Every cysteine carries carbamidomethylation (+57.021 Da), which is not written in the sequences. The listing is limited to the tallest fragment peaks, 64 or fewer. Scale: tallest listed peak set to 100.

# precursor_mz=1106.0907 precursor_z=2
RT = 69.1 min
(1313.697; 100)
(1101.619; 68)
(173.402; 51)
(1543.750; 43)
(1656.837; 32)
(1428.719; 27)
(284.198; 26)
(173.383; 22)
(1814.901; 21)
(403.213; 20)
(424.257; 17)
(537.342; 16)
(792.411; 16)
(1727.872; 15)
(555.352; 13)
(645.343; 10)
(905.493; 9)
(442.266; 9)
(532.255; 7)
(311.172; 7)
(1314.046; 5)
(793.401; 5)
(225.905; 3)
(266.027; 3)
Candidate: GLLLSAIDDPDPVLFLEPMR [almost certain, 99%]
Mods: none
Molecular formula: C101H163N23O30S
Calculated monoisotopic mass: 2210.1657 Da
Matched intensity: 78%
Measured neutral mass: 2210.167 Da
Marked peaks: 1313.697 (y11+), 1101.619 (y9+), 1543.750 (y13+), 1656.837 (y14+), 1428.719 (y12+), 284.198 (b3+), 1814.901 (y16+), 403.213 (y3+), 537.342 (b6-H2O+), 792.411 (y6+), 1727.872 (y15+), 555.352 (b6+), 645.343 (y5+), 905.493 (y7+), 532.255 (y4+)

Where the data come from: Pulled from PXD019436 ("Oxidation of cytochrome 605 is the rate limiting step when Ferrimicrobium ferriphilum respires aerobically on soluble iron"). The sample was taken from Ferrimicrobium acidiphilum DSM 19497. Experimental condition: run type: fraction series; strain: DSM 19497; material: cells; fraction: basic reverse phase fraction 01. The proteins had been digested by trypsin. Which instrument and fragmentation? Orbitrap Fusion and HCD.